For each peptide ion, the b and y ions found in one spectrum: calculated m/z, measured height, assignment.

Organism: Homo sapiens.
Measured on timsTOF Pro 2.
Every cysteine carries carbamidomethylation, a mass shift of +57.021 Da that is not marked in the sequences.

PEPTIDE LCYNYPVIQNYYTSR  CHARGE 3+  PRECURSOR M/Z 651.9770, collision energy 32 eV
526.262=60 [y4],
551.228=54 [b4],
620.820=80 [y10^2+],
689.325=97 [y5],
714.292=100 [b5],
803.368=61 [y6],
811.344=83 [b6],
910.413=62 [b7],
931.427=58 [y7],
1023.497=53 [b8],
1044.511=22 [y8]

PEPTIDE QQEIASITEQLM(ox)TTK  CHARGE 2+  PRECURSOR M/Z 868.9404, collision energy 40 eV
349.208=73 [y3],
386.167=66 [b3],
496.244=66 [y4],
499.251=100 [b4],
570.288=57 [b5],
609.328=53 [y5],
657.320=47 [b6],
737.386=28 [y6],
770.404=42 [b7],
866.429=66 [y7],
871.452=42 [b8],
967.477=36 [y8],
1080.561=49 [y9],
1167.593=26 [y10],
1238.630=48 [y11],
1351.714=43 [y12],
1388.673=18 [b12]

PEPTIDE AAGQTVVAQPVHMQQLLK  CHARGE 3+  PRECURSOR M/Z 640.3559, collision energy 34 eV
260.197=39 [y2],
328.162=59 [b4],
449.252=41 [y7^2+],
498.787=41 [y8^2+],
528.278=53 [b6],
547.313=73 [y9^2+],
611.342=49 [y10^2+],
627.346=31 [b7],
629.398=17 [y5],
646.861=100 [y11^2+],
696.395=93 [y12^2+],
698.383=18 [b8],
760.439=24 [y6],
796.453=52 [y14^2+],
860.482=19 [y15^2+],
888.993=29 [y16^2+],
897.497=21 [y7],
996.566=21 [y8],
1093.619=26 [y9],
1292.714=6 [y11]

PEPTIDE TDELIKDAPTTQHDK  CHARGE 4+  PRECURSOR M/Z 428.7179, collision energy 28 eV
262.140=63 [y2],
346.124=45 [b3],
399.199=28 [y3],
459.209=75 [b4],
492.256=71 [b9^2+],
527.257=24 [y4],
570.786=97 [y10^2+],
572.293=100 [b5],
593.304=73 [b11^2+],
627.328=43 [y11^2+],
628.305=63 [y5],
657.333=41 [b12^2+],
700.388=48 [b6],
729.353=61 [y6],
826.405=49 [y7],
897.442=47 [y8]

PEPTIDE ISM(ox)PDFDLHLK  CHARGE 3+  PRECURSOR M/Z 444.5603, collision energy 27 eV
397.256=100 [y3],
492.761=83 [y8^2+],
510.340=79 [y4],
560.238=57 [b5],
566.279=66 [y9^2+],
625.367=52 [y5],
772.435=87 [y6],
887.462=59 [y7],
984.515=93 [y8]

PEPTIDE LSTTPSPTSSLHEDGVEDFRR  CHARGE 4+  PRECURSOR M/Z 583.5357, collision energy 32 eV
439.728=62 [y7^2+],
478.288=26 [y3],
497.241=64 [y8^2+],
561.762=56 [y9^2+],
593.315=66 [y4],
630.292=93 [y10^2+],
686.834=72 [y11^2+],
722.358=24 [y5],
730.350=41 [y12^2+],
773.866=65 [y13^2+],
824.390=100 [y14^2+],
872.436=70 [b9],
872.916=45 [y15^2+],
878.448=51 [y7],
916.432=48 [y16^2+],
964.958=41 [y17^2+],
993.475=54 [y8],
1122.517=35 [y9]

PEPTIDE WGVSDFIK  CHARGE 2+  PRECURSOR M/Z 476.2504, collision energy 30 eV
260.197=100 [y2],
343.176=67 [b3],
522.292=44 [y4],
609.324=43 [y5],
708.393=59 [y6],
765.414=74 [y7]

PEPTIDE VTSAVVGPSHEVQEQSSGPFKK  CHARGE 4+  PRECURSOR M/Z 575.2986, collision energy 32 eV
359.193=67 [b4],
458.261=38 [b5],
468.251=51 [b10^2+],
576.350=67 [y5],
617.825=80 [y11^2+],
663.382=70 [y6],
750.414=99 [y7],
750.876=80 [y13^2+],
794.392=13 [y14^2+],
871.429=85 [y16^2+],
878.473=52 [y8],
890.429=51 [b18^2+],
920.963=58 [y17^2+],
1006.016=100 [y19^2+],
1007.516=49 [y9],
1064.537=28 [b11],
1135.574=36 [y10]

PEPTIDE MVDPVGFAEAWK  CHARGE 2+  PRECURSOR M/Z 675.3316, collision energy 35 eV
346.143=73 [b3],
599.286=85 [b6],
604.309=9 [y5],
746.354=58 [b7],
751.377=67 [y6],
808.399=48 [y7],
907.467=100 [y8],
1004.520=38 [y9],
1119.547=49 [y10]

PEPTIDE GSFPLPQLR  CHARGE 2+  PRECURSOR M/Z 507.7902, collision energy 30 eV
288.203=8 [y2],
292.129=33 [b3],
513.314=90 [y4],
626.398=29 [y5],
723.451=100 [y6],
870.520=26 [y7]

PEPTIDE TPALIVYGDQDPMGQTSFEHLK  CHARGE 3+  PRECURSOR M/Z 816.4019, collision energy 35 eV
260.197=61 [y2],
270.145=63 [b3],
383.229=79 [b4],
496.313=15 [b5],
523.767=100 [y9^2+],
595.381=55 [b6],
637.814=72 [y11^2+],
673.367=47 [y5],
695.327=80 [y12^2+],
760.399=5 [y6],
845.380=70 [y15^2+],
861.446=55 [y7],
926.912=85 [y16^2+],
976.446=34 [y17^2+],
989.505=38 [y8],
1032.988=72 [y18^2+],
1046.526=51 [y9],
1089.530=58 [y19^2+],
1125.049=64 [y20^2+],
1177.567=89 [y10],
1274.620=51 [y11],
1389.647=45 [y12]